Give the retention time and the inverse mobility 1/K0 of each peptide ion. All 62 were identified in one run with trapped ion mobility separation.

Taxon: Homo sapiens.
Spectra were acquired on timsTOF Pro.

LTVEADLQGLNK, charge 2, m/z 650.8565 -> 1/K0 0.967, RT 54.5 min
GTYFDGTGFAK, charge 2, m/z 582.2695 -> 1/K0 0.900, RT 48.4 min
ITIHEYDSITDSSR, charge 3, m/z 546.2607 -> 1/K0 0.815, RT 42.6 min
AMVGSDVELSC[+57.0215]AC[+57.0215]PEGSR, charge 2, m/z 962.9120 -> 1/K0 1.121, RT 48.4 min
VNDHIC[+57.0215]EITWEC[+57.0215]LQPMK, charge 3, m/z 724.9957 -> 1/K0 0.920, RT 67.4 min
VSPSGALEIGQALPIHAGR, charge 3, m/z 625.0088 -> 1/K0 0.893, RT 65.9 min
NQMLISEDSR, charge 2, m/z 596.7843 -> 1/K0 0.902, RT 34.4 min
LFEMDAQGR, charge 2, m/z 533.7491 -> 1/K0 0.859, RT 41.9 min
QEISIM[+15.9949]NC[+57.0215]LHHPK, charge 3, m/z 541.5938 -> 1/K0 0.797, RT 31.0 min
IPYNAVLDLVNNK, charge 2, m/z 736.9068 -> 1/K0 1.022, RT 75.2 min
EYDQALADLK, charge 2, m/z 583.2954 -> 1/K0 0.913, RT 48.0 min
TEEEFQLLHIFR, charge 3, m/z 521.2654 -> 1/K0 0.826, RT 78.0 min
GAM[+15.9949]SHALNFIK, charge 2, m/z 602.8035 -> 1/K0 0.944, RT 85.4 min
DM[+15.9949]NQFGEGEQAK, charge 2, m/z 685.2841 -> 1/K0 0.947, RT 24.1 min
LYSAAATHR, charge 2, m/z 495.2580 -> 1/K0 0.865, RT 13.3 min
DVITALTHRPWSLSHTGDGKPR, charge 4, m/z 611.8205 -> 1/K0 0.912, RT 54.6 min
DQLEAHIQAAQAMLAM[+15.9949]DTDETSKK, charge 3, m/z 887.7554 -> 1/K0 1.119, RT 69.4 min
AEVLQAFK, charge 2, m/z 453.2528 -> 1/K0 0.805, RT 42.7 min
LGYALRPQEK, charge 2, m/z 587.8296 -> 1/K0 0.933, RT 29.1 min
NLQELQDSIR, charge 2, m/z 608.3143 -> 1/K0 0.904, RT 47.3 min
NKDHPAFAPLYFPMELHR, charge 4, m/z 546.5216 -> 1/K0 0.890, RT 66.8 min
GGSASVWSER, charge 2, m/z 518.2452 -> 1/K0 0.855, RT 28.2 min
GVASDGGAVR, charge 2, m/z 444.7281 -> 1/K0 0.781, RT 14.2 min
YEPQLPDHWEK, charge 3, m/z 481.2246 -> 1/K0 0.790, RT 45.6 min
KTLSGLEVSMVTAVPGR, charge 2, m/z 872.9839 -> 1/K0 1.097, RT 60.2 min
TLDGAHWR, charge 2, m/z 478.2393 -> 1/K0 0.859, RT 25.3 min
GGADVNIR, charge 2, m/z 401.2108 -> 1/K0 0.763, RT 20.9 min
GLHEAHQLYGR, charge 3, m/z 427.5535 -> 1/K0 0.802, RT 19.7 min
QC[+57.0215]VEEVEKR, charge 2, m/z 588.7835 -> 1/K0 0.882, RT 15.2 min
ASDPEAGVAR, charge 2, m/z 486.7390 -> 1/K0 0.803, RT 18.6 min
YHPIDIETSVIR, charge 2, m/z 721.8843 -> 1/K0 1.005, RT 53.1 min
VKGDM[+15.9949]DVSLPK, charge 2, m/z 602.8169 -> 1/K0 0.914, RT 27.5 min
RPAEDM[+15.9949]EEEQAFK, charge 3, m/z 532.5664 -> 1/K0 0.798, RT 24.4 min
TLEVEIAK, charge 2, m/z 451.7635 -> 1/K0 0.817, RT 40.0 min
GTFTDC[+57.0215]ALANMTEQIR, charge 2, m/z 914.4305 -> 1/K0 1.117, RT 71.0 min
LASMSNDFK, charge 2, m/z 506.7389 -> 1/K0 0.850, RT 34.1 min
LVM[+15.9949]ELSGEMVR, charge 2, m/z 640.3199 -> 1/K0 0.925, RT 48.3 min
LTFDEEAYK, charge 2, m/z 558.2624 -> 1/K0 0.883, RT 44.2 min
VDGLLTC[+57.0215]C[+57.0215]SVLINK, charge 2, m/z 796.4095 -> 1/K0 1.059, RT 65.4 min
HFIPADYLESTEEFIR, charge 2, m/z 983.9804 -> 1/K0 1.122, RT 81.9 min
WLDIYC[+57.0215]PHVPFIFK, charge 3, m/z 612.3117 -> 1/K0 0.930, RT 92.3 min
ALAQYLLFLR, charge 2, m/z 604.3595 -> 1/K0 0.925, RT 90.0 min
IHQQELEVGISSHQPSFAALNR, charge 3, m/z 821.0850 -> 1/K0 0.981, RT 54.9 min
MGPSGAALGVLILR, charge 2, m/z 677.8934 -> 1/K0 0.974, RT 79.5 min
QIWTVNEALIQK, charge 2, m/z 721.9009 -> 1/K0 1.010, RT 65.5 min
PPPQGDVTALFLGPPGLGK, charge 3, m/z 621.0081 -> 1/K0 0.886, RT 84.8 min
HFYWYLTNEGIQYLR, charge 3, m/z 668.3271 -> 1/K0 0.850, RT 79.7 min
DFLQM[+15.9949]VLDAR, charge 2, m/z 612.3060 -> 1/K0 0.949, RT 84.0 min
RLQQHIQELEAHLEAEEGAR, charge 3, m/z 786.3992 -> 1/K0 1.011, RT 50.5 min
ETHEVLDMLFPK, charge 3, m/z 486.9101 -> 1/K0 0.819, RT 72.2 min
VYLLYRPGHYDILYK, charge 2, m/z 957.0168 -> 1/K0 1.212, RT 62.3 min
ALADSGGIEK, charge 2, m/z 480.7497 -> 1/K0 0.817, RT 24.9 min
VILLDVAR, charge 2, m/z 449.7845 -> 1/K0 0.824, RT 44.2 min
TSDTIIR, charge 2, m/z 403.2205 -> 1/K0 0.764, RT 22.2 min
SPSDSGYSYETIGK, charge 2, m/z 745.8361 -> 1/K0 1.001, RT 38.6 min
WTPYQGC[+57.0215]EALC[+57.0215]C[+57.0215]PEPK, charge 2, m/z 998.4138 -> 1/K0 1.157, RT 54.7 min
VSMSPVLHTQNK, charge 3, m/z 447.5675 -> 1/K0 0.779, RT 30.4 min
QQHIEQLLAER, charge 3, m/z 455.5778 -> 1/K0 0.781, RT 40.0 min
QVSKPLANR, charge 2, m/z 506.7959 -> 1/K0 0.849, RT 3.9 min
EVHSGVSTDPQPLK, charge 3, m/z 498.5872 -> 1/K0 0.792, RT 28.5 min
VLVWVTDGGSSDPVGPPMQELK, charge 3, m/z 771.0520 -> 1/K0 0.921, RT 81.5 min
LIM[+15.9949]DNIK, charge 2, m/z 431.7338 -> 1/K0 0.792, RT 41.2 min